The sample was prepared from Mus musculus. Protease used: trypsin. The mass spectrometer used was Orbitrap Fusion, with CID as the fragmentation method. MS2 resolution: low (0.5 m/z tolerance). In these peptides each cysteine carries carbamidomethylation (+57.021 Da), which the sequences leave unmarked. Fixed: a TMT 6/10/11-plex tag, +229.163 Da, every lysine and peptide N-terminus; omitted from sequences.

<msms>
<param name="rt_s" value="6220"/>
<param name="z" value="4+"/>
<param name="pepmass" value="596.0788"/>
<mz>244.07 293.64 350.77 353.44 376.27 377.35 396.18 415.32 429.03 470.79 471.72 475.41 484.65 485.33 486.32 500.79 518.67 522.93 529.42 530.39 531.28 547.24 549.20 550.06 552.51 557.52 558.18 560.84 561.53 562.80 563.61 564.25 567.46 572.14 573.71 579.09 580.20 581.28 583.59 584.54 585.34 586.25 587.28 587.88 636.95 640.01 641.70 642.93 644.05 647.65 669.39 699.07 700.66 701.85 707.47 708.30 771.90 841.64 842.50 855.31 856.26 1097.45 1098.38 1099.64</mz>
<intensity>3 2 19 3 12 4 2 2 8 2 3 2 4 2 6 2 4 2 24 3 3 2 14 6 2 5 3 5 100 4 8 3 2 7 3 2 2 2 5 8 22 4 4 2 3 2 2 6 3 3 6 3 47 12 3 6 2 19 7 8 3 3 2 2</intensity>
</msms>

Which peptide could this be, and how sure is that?
1. AES[+79.9663]EELEVQKPQVK: almost certain, 99%

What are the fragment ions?
700.66 → y(4)+
529.42 → y(5)++
585.34 → y(3)-H2O+
350.77 → y(4)++
841.64 → b(10)++
549.20 → b(7)++
376.27 → y(1)+
701.85 → y(4)+ 13C
855.31 → b(5)+
708.30 → b(4)-H2O+
642.93 → y(7)++
586.25 → y(3)-H2O+ 13C
377.35 → y(1)+ 13C
1097.45 → b(7)+
707.47 → y(8)++
856.26 → b(5)+ 13C
475.41 → y(2)+
1098.38 → b(7)+ 13C

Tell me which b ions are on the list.
b5, b7 and b10.

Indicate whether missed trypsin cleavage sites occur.
There are none.

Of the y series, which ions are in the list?
y1, y2, y4, y5, y7 and y8.

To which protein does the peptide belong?
SRC kinase signaling inhibitor 1 (Srcin1, Q9QWI6), residues 1108 to 1121.